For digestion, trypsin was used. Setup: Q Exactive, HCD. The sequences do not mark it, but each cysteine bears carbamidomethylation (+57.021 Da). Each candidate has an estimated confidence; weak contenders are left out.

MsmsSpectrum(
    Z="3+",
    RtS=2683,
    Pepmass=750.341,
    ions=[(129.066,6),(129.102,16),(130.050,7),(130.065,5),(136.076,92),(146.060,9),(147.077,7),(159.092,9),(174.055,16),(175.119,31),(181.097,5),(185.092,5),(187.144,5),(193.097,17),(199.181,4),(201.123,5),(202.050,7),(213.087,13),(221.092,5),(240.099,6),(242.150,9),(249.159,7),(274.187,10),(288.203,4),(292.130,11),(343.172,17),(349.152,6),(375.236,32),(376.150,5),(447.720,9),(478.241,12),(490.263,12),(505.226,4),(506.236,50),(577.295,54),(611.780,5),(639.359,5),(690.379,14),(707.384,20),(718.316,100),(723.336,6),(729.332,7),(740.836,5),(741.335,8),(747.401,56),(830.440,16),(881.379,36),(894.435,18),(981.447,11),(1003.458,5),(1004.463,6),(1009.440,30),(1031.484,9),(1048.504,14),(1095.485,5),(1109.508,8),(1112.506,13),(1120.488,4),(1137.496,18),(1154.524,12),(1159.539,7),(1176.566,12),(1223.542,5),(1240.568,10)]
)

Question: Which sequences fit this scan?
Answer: RGEYPDYQQW(diox)M(ox)GLSDSIR
Probability: 90%

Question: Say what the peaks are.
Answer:
  136.076 imm Y
  159.092 imm W
  175.119 y1
  185.092 PD-CO internal
  201.123 LS internal
  213.087 PD internal
  288.203 y2
  292.130 YQ internal
  343.172 b3
  375.236 y3
  376.150 YPD internal
  447.720 y8(2+)
  478.241 a4
  490.263 y4
  505.226 b8(2+)
  506.236 b4
  577.295 y5
  611.780 y10-H2O(2+)
  690.379 y6
  718.316 b6
  747.401 y7
  830.440 y8-CH4SO
  881.379 b7
  894.435 y8
  981.447 a8
  1009.440 b8
  1048.504 y9-CH4SO
  1095.485 y9-NH3
  1109.508 a9
  1112.506 y9
  1137.496 b9
  1176.566 y10-CH4SO
  1223.542 y10-NH3
  1240.568 y10